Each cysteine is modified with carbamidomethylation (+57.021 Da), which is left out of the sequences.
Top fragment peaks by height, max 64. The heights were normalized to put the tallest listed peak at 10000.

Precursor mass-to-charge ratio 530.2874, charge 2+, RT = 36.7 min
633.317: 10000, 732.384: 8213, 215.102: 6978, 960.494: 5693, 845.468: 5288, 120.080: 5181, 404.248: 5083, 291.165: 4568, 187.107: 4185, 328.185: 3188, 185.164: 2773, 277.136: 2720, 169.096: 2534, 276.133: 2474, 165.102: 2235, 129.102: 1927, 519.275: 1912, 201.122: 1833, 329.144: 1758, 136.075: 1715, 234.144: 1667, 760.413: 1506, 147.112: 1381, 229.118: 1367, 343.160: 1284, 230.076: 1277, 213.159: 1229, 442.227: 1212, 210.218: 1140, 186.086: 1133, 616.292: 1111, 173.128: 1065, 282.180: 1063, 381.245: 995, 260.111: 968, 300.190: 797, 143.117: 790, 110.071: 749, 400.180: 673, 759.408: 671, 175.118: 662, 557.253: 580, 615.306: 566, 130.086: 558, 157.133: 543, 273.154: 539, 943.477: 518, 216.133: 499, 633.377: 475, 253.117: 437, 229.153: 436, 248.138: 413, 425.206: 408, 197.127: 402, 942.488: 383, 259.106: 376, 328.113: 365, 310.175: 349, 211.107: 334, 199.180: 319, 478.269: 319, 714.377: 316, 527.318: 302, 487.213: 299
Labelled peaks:
mz,ion
147.11,y1
234.14,y2
291.17,y3
404.25,y4
519.28,y5
633.32,y6
732.38,y7
845.47,y8
960.49,y9
215.10,b2
328.19,b3
129.10,y1-H2O
130.09,y1-NH3
216.13,y2-H2O
273.15,y3-H2O
615.31,y6-H2O
616.29,y6-NH3
714.38,y7-H2O
942.49,y9-H2O
943.48,y9-NH3
310.18,b3-H2O
187.11,a2
300.19,a3
185.16,LV-CO internal
201.12,DL-CO internal
213.16,LV internal
229.12,DL internal
230.08,ND internal
329.14,VND internal
343.16,NDL internal
400.18,NDLG internal
442.23,DLVN internal
Shortlist:
* VDLVNDLGSK (99%)
Molecular formula: C45H78N12O17 | Intensity explained: 70% | Cleavages seen: 9 of 9 | Protein match: Spectrin beta chain (LOC116290061, A0A6P8HCV3) | Observed mass: 1058.560 Da | Residues whose order the peaks leave open: none

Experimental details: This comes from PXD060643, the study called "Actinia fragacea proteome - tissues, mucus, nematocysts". The sample was sourced from Actinia fragacea. Conditions of this sample: extract: SDT buffer protein extract, trypsin digest. Protein cleavage by trypsin. Acquired on Q Exactive HF.